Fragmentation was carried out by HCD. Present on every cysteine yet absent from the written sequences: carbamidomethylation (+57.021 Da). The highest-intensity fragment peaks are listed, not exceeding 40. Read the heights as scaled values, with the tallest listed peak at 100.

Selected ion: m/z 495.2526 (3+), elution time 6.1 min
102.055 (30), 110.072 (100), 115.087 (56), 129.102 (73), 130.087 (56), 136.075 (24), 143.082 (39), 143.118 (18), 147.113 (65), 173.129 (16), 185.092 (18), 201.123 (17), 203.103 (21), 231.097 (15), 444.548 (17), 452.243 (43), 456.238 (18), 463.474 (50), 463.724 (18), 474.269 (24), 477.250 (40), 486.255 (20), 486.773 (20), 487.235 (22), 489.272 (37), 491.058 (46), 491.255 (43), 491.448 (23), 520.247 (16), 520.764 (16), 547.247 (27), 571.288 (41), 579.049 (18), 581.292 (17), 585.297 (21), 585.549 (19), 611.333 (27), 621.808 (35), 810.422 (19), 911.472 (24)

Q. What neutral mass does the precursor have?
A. A neutral mass of 1482.736 Da follows from (m/z − 1.00728) × 3.

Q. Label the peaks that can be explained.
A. y1 +K at 147.113, y5 at 474.269, y6 +H at 611.333, y8 +AQ at 810.422, y9 +T at 911.472, y9^2 at 456.238, y10^2 +E at 520.764, y11^2 +T at 571.288, y12^2 +T at 621.808, b2 +AA at 143.082, y1-18 at 129.102, y1-17 at 130.087, y2-17 at 201.123, a2 at 115.087, int(TT-18) at 185.092, int(TT) at 203.103, int(TE) at 231.097, immonium E at 102.055, immonium H at 110.072

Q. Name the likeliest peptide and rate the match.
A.
1. AAVTTETAQHAQGAK	99%

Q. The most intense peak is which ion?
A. That's immonium H at m/z 110.072, in other words the immonium ion of histidine.

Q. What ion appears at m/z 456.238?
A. The m/z 456.238 peak is y9^2, meaning the last 9 residues (TAQHAQGAK), charge 2+.

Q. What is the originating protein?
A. Ferrochelatase, mitochondrial (FECH, P22830), residues 43 to 57.